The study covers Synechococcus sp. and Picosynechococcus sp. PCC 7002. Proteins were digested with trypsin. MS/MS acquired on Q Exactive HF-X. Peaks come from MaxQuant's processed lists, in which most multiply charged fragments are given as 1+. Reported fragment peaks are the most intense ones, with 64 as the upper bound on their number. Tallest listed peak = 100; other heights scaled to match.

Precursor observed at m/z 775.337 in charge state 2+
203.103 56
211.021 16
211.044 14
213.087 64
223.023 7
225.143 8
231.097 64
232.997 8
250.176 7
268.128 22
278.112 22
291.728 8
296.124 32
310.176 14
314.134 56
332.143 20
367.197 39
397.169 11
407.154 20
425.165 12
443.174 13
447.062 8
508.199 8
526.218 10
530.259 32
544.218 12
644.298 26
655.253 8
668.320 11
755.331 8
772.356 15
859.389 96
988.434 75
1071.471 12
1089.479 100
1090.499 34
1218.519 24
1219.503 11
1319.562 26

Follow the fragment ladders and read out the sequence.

The precursor's neutral mass is 1548.659 Da, given m/z 775.337 and charge 2+.

From a start of water plus a proton (19.018), the y ions read from the C-terminal end:
y2 310.176: +291.158 = possibly K + Y
y3 367.197: +57.021 = G
y4 530.259: +163.062 = Y
y5 644.298: +114.039 = N
y6 772.356: +128.058 = Q
y7 859.389: +87.033 = S
y8 988.434: +129.045 = E
y9 1089.479: +101.045 = T
y10 1218.519: +129.040 = E
y11 1319.562: +101.043 = T
MH+ - last y ion: 230.10 = possibly E + T, or M + V

Beginning at a proton (1.007), read the b ions from the N-terminus:
b2 231.097: +230.090 = possibly E + T, or M + V
b3 332.143: +101.046 = T

So far the sequence reads <gap 230.090>TETESQNYG<gap 291.158>, with masses in place of the unread parts.

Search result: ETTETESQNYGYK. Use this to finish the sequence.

ET accounts for the 230.090 gap (calc. 230.090).
YK accounts for the 291.158 gap (calc. 291.158).
The whole peptide comes to 1548.658 Da, against 1548.659 measured.

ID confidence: 0.99
Annotated peaks: y2 +YK = 310.176, y3 +G = 367.197, y4 +Y = 530.259, y5 +N = 644.298, y6 +Q = 772.356, y7 +S = 859.389, y8 +E = 988.434, y9 +T = 1089.479, y10 +E = 1218.519, y11 +T = 1319.562, b2 +ET = 231.097, b3 +T = 332.143, y6-NH3 = 755.331, y9-H2O = 1071.471, b2-H2O = 213.087, b3-H2O = 314.134, b4-H2O = 443.174, b5-H2O = 544.218, a2 = 203.103, int NY = 278.112